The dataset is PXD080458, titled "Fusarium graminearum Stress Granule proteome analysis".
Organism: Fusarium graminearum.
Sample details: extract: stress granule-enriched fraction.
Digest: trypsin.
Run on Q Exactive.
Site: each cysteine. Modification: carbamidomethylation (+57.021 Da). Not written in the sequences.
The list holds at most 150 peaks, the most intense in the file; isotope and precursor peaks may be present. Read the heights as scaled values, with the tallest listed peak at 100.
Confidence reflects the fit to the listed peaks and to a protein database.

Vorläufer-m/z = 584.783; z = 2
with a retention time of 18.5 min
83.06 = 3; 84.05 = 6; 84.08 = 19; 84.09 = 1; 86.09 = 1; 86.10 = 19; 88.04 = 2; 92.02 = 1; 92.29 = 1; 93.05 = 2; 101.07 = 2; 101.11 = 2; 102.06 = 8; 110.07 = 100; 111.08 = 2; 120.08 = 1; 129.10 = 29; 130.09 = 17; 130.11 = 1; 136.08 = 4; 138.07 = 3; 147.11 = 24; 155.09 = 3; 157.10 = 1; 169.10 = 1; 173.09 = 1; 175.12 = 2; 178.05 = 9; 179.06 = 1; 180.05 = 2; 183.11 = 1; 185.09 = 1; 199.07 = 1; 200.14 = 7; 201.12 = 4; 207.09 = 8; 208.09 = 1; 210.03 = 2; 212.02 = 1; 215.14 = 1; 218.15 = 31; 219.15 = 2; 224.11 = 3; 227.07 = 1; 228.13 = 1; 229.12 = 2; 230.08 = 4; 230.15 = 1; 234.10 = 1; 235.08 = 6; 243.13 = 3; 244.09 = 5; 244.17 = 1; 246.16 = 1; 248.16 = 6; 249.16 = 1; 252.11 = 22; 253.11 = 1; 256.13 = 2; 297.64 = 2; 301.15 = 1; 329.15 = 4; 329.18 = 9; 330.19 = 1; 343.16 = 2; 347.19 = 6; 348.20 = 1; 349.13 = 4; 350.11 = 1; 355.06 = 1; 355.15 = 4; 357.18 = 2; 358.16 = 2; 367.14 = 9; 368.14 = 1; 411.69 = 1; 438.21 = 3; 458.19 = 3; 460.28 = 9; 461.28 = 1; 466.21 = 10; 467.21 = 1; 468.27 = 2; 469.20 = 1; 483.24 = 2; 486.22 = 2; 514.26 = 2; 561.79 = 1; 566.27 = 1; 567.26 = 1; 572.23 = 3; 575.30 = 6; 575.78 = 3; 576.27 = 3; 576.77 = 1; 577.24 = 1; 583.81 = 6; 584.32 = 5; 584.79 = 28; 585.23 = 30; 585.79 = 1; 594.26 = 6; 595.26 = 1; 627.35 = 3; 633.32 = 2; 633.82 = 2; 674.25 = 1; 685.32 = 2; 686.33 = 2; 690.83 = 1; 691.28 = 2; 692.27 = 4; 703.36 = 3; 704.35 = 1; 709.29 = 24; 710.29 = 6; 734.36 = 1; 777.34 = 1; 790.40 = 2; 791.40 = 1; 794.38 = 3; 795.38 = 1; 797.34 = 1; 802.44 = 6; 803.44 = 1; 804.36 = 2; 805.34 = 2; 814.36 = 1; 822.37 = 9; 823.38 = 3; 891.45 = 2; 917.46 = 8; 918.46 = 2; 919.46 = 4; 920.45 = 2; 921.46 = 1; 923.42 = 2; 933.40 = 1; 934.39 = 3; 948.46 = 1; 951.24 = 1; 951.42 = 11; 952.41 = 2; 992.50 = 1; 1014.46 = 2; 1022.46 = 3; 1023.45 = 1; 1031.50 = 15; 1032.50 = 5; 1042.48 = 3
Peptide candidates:
#1 HNDVQDLEAK | 99%
PTMs: none
Formula: C48H77N15O19
Calculated mass: 1167.5520 Da
Explained intensity: 77%
Backbone bonds with an ion: 9 of 9
Organism: Gibberella zeae
Observed mass: 1167.551 Da
Marked peaks:
y1 +K: 147.11
y2 +A: 218.15
y3 +E: 347.19
y4 +L: 460.28
y5 +D: 575.30
y6 +Q: 703.36
y7 +V: 802.44
y8 +D: 917.46
y9 +N: 1031.50
b2 +HN: 252.11
b3 +D: 367.14
b4 +V: 466.21
b5 +Q: 594.26
b5 2+: 297.64
b6 +D: 709.29
b6 2+: 355.15
b7 +L: 822.37
b7 2+: 411.69
b8 +E: 951.42
b9 +A: 1022.46
y1-H2O: 129.10
y1-NH3: 130.09
y2-H2O: 200.14
y2-NH3: 201.12
y3-H2O: 329.18
b2-H2O: 234.10
b2-NH3: 235.08
b3-H2O: 349.13
b3-NH3: 350.11
b5-NH3: 577.24
b6-H2O: 691.28
b6-NH3: 692.27
b7-H2O: 804.36
b7-NH3: 805.34
b8-NH3: 934.39
a2: 224.11
a4: 438.21
a5: 566.27
a7: 794.38
p-H2O 2+: 575.78
p-NH3 2+: 576.27
p 2+: 584.79
int. LE-CO: 215.14
int. VQ: 228.13
int. DL: 229.12
int. ND: 230.08
int. LE: 243.13
int. QD: 244.09
int. NDV: 329.15
int. DVQ: 343.16
int. QDL: 357.18
int. DLE: 358.16
int. DVQD: 458.19
int. QDLE: 486.22
immonium E-H2O: 84.05
immonium K-NH3: 84.08
immonium L/I: 86.10
immonium D: 88.04
immonium Q: 101.07
immonium K: 101.11
immonium E: 102.06
immonium H: 110.07
immonium H isotope: 111.08
y1-H2O isotope: 130.11
y2 isotope: 219.15
b2 isotope: 253.11
y3-H2O isotope: 330.19
y3 isotope: 348.20
b3 isotope: 368.14
y4 isotope: 461.28
b4 isotope: 467.21
p-NH3 2+ isotope: 576.77
b6 isotope: 710.29
a7 isotope: 795.38
y7 isotope: 803.44
b7 isotope: 823.38
y8 isotope: 918.46
b8 isotope: 952.41
y9 isotope: 1032.50